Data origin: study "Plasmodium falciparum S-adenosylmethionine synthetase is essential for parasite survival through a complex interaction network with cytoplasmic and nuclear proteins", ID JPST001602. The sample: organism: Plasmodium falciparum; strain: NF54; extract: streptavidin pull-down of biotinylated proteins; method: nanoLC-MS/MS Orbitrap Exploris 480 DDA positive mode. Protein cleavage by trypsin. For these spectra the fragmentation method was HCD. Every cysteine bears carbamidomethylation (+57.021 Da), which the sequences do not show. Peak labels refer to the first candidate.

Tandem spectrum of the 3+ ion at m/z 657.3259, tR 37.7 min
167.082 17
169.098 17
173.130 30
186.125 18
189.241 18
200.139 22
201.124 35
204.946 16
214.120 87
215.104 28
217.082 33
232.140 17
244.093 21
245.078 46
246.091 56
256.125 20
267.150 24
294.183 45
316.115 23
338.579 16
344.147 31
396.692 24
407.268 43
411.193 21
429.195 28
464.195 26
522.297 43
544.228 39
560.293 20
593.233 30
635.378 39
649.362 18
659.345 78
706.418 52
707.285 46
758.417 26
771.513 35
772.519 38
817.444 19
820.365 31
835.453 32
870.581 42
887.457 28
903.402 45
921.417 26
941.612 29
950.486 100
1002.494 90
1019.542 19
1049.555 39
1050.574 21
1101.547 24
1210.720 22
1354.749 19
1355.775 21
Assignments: 294.183 (y(2)); 407.268 (y(3)); 522.297 (y(4)); 635.378 (y(5)); 706.418 (y(6)); 835.453 (y(7)); 950.486 (y(8)); 1049.555 (y(9)); 464.195 (b(3)); 593.233 (b(4)); 707.285 (b(5)); 820.365 (b(6)); 921.417 (b(7)); 817.444 (y(7)-H2O); 903.402 (b(7)-H2O); 316.115 (DEA internal); 344.147 (VDE internal)
Suggested sequence: YYHENLTVDEALDIFK
Confidence in the match: very high
Also possible: n/a
Modifications: none; Formula: C91H132N20O29; Calculated monoisotopic mass: 1968.9469 Da; Share of listed intensity explained: 37%; Bond coverage: 12 of 15; Precursor neutral mass: 1968.956 Da; Order not fixed by the main ion series: Y1-H3, F15-K16